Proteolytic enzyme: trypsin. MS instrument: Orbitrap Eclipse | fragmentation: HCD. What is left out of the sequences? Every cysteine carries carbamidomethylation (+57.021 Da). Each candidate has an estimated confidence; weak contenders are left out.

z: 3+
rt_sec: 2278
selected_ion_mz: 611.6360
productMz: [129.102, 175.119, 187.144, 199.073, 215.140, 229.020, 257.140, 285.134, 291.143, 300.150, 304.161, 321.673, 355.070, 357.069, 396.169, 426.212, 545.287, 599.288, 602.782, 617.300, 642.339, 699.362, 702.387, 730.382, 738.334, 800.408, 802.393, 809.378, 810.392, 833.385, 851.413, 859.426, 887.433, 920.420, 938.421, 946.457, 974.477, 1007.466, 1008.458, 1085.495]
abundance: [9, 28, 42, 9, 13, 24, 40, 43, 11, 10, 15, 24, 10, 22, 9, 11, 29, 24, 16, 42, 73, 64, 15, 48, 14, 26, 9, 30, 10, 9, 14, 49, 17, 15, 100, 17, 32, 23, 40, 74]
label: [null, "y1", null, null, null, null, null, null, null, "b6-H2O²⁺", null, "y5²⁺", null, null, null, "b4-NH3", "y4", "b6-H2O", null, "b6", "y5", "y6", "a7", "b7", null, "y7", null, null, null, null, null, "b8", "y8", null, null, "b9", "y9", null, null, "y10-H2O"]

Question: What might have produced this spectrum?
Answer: RASQSSLESSTGPPCIR (confidence 99%)

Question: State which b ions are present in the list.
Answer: b6, b7, b8 and b9.

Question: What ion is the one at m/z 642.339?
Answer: The signal at m/z 642.339 is annotated y5: the last 5 residues (PPCIR), charge 1+.

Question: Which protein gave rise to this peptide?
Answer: Regulating synaptic membrane exocytosis protein 1 (RIMS1, Q86UR5), residues 1675 to 1691.